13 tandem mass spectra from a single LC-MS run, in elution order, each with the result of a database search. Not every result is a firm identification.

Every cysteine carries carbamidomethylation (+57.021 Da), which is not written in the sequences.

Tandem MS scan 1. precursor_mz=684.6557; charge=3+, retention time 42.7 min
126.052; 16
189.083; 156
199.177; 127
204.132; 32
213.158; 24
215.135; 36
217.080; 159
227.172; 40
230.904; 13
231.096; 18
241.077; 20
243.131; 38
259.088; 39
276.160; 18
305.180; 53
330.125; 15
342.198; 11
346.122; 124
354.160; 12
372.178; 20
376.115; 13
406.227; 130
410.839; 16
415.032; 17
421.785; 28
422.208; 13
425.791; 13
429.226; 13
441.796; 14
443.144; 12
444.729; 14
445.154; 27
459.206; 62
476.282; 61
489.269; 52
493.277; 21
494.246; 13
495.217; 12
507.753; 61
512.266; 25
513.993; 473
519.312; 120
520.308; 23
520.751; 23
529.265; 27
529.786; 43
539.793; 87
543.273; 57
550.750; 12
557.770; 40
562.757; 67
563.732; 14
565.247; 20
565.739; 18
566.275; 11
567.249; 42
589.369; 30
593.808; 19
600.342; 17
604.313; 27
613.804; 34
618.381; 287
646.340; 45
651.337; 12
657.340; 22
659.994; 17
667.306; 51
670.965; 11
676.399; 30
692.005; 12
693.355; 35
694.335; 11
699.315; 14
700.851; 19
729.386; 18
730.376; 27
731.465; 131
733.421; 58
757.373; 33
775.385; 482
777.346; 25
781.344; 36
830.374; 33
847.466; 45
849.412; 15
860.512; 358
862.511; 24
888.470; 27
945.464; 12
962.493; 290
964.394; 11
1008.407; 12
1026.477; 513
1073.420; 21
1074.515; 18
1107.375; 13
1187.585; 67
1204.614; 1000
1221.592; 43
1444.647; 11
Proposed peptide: RRDELSQEAHYYAEER
Match confidence: about even
Peak identities:
| m/z | ion |
|---|---|
| 507.753 | b8++ |
| 543.273 | b9++ |
| 667.306 | y5 |
| 830.374 | y6 |
| 1026.477 | precursor++ |

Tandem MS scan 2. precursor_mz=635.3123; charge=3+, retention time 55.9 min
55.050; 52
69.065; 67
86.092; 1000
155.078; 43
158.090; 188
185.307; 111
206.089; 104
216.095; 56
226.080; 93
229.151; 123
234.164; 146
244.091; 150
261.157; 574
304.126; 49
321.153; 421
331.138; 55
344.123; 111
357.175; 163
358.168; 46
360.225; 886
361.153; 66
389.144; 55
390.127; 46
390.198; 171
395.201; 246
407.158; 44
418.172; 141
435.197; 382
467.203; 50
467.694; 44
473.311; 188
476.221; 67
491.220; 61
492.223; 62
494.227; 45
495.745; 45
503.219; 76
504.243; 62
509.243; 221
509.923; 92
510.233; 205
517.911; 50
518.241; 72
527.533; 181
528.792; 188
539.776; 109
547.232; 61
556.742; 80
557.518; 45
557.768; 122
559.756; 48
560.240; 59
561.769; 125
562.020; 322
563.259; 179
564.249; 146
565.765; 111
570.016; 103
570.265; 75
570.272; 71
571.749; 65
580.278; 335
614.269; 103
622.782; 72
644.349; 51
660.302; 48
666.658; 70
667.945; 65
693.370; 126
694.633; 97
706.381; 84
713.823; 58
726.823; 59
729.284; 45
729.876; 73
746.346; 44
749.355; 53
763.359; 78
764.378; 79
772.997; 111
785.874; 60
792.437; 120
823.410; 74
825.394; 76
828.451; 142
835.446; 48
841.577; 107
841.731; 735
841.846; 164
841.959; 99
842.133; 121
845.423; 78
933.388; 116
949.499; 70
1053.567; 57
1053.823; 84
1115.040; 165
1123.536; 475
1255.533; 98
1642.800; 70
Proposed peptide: DVYDNGNTLIFKFSDR
Match confidence: less likely
Peak identities:
| m/z | ion |
|---|---|
| 158.090 | y1-NH3 |
| 706.381 | y12++ |
| 764.378 | b13++ |
| 845.423 | y14++ |

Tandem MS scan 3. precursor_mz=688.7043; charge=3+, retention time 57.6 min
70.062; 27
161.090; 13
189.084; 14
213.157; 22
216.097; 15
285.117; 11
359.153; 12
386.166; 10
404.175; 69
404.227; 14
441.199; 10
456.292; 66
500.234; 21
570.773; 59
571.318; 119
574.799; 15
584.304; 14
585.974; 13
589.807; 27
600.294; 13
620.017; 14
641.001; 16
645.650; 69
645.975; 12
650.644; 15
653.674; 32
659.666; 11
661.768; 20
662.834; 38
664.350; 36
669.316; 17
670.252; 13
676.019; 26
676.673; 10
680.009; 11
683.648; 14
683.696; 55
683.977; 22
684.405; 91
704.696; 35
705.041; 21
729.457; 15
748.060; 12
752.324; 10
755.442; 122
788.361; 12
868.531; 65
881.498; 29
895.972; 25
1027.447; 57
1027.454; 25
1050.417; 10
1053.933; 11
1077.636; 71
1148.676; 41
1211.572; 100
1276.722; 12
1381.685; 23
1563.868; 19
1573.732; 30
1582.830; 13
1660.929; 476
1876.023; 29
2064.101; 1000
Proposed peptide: none found

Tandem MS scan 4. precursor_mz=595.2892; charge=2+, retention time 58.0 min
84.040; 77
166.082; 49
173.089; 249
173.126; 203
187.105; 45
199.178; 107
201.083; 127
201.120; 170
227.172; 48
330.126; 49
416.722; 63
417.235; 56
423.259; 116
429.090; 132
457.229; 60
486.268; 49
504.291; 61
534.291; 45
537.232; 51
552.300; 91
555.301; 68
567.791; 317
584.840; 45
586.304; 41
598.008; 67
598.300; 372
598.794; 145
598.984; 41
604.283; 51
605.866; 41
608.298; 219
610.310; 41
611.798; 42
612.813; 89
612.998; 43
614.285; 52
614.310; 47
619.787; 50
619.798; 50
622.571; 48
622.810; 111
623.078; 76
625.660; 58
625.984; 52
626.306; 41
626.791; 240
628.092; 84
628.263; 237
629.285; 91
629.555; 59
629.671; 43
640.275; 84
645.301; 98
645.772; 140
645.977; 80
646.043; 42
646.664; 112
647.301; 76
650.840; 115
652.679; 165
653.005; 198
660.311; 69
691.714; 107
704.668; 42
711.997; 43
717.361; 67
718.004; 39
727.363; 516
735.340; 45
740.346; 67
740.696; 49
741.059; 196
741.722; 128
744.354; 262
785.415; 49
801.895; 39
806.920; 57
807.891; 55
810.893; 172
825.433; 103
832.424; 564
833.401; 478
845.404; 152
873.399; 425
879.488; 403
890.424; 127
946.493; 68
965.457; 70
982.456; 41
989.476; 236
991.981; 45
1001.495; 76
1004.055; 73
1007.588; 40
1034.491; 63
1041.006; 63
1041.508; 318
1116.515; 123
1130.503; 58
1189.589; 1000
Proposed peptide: unknown

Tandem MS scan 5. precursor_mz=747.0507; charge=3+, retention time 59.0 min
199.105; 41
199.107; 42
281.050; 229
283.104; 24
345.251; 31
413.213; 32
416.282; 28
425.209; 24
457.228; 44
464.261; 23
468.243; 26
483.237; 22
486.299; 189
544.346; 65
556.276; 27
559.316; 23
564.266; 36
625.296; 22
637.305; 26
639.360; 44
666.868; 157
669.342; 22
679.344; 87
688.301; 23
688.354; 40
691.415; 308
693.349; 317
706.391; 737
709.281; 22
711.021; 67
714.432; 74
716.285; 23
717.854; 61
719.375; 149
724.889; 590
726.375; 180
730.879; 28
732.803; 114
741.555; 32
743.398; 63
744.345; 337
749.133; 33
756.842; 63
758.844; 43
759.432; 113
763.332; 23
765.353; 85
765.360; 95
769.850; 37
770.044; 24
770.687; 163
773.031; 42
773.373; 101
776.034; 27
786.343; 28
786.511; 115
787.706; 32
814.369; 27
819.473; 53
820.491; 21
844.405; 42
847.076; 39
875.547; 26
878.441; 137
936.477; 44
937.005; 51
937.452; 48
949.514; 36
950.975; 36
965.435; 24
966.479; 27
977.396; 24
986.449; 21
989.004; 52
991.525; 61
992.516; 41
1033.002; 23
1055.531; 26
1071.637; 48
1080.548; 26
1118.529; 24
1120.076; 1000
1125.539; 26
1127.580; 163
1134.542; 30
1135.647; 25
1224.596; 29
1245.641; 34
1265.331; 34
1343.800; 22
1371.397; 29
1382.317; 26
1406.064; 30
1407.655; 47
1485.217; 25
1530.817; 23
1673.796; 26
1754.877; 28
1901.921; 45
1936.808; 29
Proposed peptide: no confident match

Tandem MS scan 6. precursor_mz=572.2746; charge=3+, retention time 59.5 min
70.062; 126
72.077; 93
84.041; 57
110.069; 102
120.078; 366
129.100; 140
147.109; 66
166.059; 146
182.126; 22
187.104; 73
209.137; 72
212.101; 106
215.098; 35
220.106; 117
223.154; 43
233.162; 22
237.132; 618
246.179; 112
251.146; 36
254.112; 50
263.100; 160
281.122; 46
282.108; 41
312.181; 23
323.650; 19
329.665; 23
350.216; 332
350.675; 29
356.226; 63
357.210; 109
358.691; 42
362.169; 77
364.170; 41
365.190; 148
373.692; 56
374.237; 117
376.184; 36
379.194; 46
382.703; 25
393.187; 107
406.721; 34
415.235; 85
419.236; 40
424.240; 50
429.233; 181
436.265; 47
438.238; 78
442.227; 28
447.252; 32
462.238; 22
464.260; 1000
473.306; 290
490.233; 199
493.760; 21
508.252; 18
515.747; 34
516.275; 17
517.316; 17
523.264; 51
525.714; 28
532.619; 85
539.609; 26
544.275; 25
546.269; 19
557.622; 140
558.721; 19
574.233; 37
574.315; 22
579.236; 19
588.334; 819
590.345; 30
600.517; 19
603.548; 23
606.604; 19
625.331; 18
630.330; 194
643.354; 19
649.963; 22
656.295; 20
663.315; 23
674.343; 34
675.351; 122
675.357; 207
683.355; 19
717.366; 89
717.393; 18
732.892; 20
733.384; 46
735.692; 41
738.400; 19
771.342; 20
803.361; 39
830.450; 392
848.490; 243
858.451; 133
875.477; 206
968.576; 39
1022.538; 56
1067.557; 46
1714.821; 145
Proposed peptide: not identified

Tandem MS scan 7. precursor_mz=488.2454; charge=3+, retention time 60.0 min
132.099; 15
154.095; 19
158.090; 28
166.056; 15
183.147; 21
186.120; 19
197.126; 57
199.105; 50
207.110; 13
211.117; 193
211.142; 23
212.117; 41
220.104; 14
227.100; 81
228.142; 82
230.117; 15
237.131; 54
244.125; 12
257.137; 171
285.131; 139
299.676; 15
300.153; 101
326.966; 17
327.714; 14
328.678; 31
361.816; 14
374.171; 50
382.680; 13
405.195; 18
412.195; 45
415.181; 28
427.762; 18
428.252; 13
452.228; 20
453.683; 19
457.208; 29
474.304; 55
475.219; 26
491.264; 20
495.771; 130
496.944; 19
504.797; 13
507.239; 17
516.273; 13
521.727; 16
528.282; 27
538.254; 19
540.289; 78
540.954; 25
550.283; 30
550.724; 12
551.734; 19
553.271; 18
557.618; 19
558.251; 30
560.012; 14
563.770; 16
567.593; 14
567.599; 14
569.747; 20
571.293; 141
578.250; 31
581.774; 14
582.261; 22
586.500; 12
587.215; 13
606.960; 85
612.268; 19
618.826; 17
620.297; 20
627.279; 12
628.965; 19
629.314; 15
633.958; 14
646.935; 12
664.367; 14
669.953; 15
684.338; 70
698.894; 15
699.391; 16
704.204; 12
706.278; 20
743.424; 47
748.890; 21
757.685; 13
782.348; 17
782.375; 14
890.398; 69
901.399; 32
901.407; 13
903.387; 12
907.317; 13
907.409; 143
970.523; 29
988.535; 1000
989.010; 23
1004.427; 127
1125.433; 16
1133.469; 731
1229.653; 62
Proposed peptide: not identified

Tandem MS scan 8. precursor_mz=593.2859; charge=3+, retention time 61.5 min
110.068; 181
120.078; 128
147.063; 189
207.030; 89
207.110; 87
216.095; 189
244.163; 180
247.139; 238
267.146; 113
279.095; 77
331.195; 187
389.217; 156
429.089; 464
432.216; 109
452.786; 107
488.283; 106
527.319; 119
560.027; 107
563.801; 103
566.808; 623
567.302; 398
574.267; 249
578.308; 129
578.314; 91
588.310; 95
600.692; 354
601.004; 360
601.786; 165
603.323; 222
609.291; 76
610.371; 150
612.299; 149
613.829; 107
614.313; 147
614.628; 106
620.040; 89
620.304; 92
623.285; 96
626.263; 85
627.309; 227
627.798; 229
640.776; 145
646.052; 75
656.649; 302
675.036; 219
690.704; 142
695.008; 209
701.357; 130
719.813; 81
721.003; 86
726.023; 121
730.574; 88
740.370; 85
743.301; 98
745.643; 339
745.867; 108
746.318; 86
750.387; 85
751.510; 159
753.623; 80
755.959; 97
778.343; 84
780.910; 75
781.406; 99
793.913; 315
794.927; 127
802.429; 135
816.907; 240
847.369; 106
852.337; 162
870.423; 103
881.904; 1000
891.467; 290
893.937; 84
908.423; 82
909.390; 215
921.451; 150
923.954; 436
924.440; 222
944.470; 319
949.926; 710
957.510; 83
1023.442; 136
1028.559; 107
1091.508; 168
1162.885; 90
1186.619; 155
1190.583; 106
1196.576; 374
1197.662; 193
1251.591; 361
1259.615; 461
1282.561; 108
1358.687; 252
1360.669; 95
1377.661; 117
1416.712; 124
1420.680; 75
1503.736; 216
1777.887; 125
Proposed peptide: no reliable match

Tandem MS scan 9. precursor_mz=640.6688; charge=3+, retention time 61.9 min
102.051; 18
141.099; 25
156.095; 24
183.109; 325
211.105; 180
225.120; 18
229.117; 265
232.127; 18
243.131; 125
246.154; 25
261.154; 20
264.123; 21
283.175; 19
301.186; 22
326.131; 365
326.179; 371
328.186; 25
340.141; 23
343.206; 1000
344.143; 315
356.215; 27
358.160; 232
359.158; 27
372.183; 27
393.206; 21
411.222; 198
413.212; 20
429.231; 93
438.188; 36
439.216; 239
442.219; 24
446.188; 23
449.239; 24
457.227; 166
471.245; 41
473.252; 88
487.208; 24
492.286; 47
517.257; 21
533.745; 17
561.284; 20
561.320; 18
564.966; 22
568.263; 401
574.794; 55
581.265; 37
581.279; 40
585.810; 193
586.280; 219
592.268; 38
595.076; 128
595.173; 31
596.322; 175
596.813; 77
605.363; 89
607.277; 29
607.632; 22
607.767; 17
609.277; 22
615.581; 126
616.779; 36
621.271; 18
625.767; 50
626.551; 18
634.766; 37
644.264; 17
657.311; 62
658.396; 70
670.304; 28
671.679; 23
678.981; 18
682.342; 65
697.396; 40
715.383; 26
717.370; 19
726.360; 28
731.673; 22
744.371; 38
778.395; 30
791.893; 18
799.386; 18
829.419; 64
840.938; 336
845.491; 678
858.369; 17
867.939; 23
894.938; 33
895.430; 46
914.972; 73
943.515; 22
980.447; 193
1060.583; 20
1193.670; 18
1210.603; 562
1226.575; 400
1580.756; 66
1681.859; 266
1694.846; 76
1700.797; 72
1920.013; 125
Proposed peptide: LEDVRMIELNM[+15.9949]DSILI
Match confidence: less likely
Peak identities:
| m/z | ion |
|---|---|
| 225.120 | b2-H2O |
| 243.131 | b2 |
| 358.160 | b3 |
| 429.231 | b7++ |
| 439.216 | b4-H2O |
| 457.227 | b4 |
| 726.360 | b6-H2O |
| 744.371 | b6 |
| 894.938 | b15++ |
| 895.430 | y15-NH3++ |

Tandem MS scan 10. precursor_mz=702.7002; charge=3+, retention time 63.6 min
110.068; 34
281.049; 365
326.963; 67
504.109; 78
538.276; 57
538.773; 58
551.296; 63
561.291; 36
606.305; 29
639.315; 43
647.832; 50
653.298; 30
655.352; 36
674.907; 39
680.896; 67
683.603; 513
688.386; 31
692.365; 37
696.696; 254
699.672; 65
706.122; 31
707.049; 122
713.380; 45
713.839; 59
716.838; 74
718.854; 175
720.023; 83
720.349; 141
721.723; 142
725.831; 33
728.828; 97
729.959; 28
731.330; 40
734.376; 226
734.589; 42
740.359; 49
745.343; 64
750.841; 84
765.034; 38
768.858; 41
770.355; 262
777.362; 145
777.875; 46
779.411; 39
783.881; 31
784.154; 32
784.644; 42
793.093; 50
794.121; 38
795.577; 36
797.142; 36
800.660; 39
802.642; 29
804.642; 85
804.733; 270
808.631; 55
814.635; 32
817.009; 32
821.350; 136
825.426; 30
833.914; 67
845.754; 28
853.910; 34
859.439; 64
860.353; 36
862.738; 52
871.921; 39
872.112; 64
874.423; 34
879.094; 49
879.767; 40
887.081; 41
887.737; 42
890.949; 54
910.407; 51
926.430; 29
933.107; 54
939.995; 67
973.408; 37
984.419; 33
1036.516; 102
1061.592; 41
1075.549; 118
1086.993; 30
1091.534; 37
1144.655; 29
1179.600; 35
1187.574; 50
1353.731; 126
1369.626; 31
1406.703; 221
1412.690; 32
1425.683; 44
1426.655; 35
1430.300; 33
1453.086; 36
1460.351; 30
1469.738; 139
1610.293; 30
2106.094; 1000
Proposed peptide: unassigned

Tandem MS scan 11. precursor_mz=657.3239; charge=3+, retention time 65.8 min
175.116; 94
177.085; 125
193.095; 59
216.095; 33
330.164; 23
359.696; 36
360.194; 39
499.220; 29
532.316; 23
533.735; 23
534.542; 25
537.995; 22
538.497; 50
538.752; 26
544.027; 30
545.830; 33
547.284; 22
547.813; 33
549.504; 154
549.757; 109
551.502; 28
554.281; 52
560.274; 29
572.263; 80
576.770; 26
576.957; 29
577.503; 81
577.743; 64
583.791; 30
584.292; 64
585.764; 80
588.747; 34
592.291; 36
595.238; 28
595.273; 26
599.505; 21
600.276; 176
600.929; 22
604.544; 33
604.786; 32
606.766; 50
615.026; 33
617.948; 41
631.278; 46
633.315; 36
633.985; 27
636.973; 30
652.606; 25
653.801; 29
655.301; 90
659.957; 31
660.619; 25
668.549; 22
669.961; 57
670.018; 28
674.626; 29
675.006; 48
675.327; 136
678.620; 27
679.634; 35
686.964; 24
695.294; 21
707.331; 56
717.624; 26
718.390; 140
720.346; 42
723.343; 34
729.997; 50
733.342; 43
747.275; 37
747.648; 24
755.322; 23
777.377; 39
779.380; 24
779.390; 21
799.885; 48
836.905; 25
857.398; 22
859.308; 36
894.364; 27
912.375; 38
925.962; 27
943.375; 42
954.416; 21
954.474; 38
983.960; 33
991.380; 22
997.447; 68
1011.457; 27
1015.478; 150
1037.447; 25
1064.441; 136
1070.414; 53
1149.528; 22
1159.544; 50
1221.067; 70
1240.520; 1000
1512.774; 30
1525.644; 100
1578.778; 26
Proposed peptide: unidentified

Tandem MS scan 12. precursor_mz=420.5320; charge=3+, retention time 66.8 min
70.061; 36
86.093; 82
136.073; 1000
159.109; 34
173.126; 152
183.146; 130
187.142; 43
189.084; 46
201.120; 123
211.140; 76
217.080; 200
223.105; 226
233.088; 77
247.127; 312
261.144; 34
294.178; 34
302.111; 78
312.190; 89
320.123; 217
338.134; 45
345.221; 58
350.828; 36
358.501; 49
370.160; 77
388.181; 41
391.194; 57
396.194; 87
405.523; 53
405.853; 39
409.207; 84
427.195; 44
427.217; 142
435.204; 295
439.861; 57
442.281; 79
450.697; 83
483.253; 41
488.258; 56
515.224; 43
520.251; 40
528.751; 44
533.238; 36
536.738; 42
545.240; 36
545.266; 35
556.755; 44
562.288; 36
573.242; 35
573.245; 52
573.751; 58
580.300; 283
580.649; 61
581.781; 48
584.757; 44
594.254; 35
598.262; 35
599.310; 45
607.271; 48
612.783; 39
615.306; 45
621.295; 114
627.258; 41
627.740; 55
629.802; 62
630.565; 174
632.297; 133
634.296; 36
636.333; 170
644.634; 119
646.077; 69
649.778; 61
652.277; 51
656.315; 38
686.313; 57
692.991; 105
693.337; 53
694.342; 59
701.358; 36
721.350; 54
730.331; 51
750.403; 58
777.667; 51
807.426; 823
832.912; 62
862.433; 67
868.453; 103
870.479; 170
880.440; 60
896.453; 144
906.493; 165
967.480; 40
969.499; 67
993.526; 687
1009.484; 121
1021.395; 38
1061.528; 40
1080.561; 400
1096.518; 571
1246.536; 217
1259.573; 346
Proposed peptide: none found

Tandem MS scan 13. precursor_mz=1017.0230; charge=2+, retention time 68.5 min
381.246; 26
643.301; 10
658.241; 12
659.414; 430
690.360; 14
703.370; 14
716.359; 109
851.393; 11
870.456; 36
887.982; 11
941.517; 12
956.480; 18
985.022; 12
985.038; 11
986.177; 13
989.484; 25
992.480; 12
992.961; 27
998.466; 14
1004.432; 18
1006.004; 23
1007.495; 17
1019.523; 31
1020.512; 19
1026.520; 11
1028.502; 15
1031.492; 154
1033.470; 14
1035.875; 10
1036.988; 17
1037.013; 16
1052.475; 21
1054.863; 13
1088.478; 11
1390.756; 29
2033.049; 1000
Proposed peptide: QISADQPIYVDITEDVVK
Match confidence: about even
Peak identities:
| m/z | ion |
|---|---|
| 643.301 | b6 |
| 690.360 | y6 |
| 1390.756 | y12 |
| 2033.049 | precursor |

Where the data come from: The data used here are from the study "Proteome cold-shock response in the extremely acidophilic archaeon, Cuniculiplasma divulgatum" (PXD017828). The biological material was derived from Cuniculiplasma divulgatum. Cells bead-beaten in ammonium bicarbonate with protease inhibitors; RapiGest denaturation, DTT/iodoacetamide, overnight trypsin digestion; glycophosphorylase B standard spiked; nanoACQUITY UPLC with SYNAPT G2-Si label-free quantification. Sample details: strain: S5 (JCM 30642T); material: cells; medium: modified DSMZ medium 88. Cleavage enzyme: trypsin.